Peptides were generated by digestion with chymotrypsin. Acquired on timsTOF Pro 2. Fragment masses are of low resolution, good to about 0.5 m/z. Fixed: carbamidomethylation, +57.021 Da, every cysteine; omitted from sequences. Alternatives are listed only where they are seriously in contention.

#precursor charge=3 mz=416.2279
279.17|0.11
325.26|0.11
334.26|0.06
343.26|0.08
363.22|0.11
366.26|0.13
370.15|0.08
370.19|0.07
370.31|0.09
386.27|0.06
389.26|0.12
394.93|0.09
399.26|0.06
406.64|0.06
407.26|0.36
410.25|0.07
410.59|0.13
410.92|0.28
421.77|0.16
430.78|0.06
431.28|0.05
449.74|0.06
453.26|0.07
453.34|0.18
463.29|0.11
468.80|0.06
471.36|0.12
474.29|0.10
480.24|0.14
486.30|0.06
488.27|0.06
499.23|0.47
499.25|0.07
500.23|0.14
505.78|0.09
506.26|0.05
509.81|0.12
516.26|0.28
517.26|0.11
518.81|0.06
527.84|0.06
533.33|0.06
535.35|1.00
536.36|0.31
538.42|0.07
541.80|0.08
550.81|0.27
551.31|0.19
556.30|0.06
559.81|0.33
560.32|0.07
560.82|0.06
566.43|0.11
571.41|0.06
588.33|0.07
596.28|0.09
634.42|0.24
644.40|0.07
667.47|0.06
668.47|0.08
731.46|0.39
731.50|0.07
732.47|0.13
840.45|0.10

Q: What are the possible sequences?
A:
1) KEEEPVKKIM[+15.9949] - 99%

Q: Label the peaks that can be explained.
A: y4+ (535.35); b4-NH3+ (499.23); y6+ (731.46); y3+ (407.26); y9++ (559.81); y4+ iso1 (536.36); b4+ (516.26); y9-H2O++ (550.81); y5+ (634.42); y7-H2O++ (421.77); y6++ (366.26); prec-H2O+++ (410.59); y3-H2O+ (389.26); y2+ (279.17); b4+ iso1 (517.26); b7+ (840.45); b3-NH3+ (370.15); y7++ (430.78)

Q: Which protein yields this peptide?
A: Heterogeneous nuclear ribonucleoprotein D0 (HNRNPD, Q14103), residues 231 to 240.

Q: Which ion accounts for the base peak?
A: Peak m/z 535.35 -> y4+: the last 4 residues (KKIM), charge 1+.

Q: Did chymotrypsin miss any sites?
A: Missed cleavages: none.

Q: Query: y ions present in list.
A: y2, y3, y4, y5, y6, y7 and y9.